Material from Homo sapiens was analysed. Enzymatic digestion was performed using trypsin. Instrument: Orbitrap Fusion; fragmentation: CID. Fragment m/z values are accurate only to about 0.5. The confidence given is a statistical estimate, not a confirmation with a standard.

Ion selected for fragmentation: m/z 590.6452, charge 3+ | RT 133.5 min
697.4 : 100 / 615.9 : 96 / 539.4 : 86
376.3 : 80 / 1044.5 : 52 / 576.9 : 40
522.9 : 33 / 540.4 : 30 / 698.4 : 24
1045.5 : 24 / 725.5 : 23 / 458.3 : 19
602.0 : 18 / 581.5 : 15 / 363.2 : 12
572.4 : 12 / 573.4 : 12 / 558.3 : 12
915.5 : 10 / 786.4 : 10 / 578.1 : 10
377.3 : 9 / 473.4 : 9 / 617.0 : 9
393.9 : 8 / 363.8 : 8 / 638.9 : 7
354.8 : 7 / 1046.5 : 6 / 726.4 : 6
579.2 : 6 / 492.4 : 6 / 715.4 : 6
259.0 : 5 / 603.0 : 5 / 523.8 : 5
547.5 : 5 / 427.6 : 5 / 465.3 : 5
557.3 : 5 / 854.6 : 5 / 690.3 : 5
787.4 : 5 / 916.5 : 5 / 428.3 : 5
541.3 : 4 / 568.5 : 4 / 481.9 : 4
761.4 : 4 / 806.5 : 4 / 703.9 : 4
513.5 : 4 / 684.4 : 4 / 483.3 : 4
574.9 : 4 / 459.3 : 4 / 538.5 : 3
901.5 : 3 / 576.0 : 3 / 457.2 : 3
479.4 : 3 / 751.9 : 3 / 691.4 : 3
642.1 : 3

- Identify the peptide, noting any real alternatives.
  [TMT6plex]-FYGEQVDYYK[TMT6plex]
Match probability: 90%

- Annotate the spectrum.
  376.3 y1; 539.4 y2; 1044.5 y6; 522.9 y6++; 615.9 y8++; 697.4 y9++; 363.8 b4++; 854.6 b5; 1045.5 y6 M+1

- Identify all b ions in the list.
  b4 and b5.

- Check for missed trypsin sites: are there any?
  No site was missed.

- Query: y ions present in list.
  y1, y2, y6, y8 and y9.

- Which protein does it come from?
  Ras GTPase-activating-like protein IQGAP1 (IQGAP1, P46940), residues 1519 to 1528.